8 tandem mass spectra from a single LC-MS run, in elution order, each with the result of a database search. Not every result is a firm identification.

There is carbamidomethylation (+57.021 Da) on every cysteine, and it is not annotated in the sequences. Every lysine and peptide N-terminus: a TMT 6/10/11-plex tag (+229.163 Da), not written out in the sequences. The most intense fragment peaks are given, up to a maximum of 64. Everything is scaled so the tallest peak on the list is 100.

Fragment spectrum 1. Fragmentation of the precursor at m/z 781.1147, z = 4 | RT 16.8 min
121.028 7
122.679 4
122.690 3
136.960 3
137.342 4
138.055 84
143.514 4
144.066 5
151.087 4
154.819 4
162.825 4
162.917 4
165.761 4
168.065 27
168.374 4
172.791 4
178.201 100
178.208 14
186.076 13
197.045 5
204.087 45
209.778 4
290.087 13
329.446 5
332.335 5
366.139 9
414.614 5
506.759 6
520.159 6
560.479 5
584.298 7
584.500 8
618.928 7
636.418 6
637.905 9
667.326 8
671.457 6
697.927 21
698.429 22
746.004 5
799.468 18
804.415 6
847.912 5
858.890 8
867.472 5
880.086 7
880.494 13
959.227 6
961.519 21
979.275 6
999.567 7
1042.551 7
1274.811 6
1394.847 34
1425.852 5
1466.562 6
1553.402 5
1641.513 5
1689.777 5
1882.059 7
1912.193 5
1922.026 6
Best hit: no peptide assigned

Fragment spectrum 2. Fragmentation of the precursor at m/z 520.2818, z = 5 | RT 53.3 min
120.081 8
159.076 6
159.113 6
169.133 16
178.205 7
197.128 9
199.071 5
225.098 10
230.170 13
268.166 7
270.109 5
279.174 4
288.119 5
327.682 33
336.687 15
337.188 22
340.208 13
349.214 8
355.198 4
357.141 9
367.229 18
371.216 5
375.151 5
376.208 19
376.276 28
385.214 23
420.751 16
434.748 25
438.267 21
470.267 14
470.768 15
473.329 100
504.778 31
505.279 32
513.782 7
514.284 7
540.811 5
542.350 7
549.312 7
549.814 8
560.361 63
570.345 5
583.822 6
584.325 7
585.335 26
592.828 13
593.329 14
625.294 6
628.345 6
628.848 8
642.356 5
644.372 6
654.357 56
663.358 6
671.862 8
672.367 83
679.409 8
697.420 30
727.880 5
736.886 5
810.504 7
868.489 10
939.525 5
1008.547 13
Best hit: none found
A peptide near this m/z would explain some peaks: HAFSPVASVESASGETLHSPK, 5+, precursor 520.08. Ions: y1 376.276, b2 438.267, y2 473.329, y3 560.361, b3 585.335, b4 672.367, y4 697.420, y5 810.504, b6 868.489, b7 939.525

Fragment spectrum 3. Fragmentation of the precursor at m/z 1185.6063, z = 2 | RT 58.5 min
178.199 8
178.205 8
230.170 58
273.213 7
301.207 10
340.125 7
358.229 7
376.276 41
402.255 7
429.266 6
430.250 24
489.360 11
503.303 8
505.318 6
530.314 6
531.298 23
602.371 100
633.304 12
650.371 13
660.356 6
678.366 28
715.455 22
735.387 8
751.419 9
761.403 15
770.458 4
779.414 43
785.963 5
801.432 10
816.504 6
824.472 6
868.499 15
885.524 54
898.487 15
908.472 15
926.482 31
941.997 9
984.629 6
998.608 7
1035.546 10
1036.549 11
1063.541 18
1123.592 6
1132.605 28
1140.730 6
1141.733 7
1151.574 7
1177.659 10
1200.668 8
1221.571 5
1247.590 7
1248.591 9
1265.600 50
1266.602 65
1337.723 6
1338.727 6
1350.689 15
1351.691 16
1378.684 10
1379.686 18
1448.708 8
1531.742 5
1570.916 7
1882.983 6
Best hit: no peptide assigned

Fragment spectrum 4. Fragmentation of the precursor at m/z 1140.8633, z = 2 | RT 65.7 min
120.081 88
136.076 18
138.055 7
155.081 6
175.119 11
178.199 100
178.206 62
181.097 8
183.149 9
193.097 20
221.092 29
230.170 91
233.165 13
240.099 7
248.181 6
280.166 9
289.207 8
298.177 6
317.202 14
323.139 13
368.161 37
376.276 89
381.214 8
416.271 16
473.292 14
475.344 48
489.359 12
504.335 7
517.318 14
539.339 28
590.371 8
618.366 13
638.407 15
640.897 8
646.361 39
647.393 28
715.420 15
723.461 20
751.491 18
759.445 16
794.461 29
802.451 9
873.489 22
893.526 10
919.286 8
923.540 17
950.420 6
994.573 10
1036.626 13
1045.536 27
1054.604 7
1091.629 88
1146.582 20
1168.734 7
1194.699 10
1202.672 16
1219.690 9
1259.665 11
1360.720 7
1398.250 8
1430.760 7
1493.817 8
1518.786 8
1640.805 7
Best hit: unidentified

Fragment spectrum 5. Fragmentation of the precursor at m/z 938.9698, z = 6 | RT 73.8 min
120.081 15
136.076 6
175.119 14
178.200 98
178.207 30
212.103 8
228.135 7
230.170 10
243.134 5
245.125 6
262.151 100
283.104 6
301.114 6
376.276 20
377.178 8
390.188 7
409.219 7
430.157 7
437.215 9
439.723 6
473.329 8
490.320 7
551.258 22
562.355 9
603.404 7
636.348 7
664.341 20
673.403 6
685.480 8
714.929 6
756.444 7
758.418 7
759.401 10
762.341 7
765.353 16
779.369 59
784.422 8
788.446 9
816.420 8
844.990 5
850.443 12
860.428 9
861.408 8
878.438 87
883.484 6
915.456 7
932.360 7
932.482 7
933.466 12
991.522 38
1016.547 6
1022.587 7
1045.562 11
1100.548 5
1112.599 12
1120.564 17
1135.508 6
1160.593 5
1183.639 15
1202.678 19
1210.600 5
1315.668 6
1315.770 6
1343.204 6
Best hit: not identified

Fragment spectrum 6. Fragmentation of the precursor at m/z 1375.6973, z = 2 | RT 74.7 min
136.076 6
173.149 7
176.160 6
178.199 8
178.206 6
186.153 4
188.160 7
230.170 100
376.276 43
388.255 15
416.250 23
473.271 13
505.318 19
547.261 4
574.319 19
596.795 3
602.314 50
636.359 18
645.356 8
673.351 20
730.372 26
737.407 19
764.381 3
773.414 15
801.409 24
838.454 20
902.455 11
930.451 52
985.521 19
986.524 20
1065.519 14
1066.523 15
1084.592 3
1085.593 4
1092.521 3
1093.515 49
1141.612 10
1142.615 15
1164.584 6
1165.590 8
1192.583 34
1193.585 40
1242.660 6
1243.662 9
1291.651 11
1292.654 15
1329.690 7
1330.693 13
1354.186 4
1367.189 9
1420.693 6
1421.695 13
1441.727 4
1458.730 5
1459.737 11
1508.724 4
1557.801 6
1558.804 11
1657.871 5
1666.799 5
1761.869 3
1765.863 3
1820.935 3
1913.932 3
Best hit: not identified
A peptide near this m/z would explain some peaks: WGEAGAEYVVESTGVFTTMEK, 2+, precursor 1375.19. Ions: y1 376.276, b2 473.271, y2 505.318, b3 602.314, y3 636.359, b4 673.351, b5 730.372, y4 737.407, b6 801.409, y5 838.454, b7 930.451, y6 985.521, y7 1084.592, b8 1093.515, y8 1141.612, b9 1192.583, y9 1242.660, b10 1291.651, y10 1329.690, b11 1420.693, y11 1458.730, y12 1557.801

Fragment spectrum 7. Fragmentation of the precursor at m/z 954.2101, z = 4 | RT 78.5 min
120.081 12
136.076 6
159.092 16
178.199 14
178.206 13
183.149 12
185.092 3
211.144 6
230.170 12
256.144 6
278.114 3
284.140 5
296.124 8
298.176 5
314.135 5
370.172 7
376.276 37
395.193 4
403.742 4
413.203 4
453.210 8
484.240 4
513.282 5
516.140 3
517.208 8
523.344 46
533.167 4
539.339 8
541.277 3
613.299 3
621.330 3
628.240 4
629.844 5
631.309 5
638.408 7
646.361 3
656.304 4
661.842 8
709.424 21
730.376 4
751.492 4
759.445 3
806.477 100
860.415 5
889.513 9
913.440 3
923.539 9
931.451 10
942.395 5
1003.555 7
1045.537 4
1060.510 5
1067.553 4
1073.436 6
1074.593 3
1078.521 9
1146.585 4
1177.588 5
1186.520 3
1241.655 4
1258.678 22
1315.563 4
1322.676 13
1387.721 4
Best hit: unassigned

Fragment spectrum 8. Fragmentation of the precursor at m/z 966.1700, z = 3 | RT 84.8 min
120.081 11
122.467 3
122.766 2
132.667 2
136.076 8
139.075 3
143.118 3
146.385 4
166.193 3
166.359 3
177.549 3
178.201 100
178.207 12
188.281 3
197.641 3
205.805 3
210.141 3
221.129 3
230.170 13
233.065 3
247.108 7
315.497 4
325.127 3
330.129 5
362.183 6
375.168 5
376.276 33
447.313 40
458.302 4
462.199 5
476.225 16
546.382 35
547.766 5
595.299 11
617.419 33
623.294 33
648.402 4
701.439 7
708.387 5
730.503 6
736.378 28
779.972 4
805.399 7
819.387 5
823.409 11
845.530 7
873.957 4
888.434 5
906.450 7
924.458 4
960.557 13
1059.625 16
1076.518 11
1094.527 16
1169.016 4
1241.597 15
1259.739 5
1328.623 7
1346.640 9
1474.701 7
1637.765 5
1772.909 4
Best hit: no confident match

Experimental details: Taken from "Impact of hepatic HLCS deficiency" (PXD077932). The sample material stems from Mus musculus. Study of how liver-specific loss of the biotin ligase Hlcs, which removes all biotin-dependent carboxylation, changes the liver proteome. Livers of 24 h fasted Hlcs floxed mice injected with eGFP (control) or iCre virus were pooled in one TMT 10-plex set and fractionated into 24 fractions. Conditions of this sample: run type: fraction series; material: liver; genotype: Hlcs floxed; time: 24 h fasted; tmt mix: eGFP-injected control and iCre-injected Hlcs liver knockout; fraction: 4. Enzyme: trypsin. How were the spectra acquired? On Orbitrap Fusion Lumos, using HCD.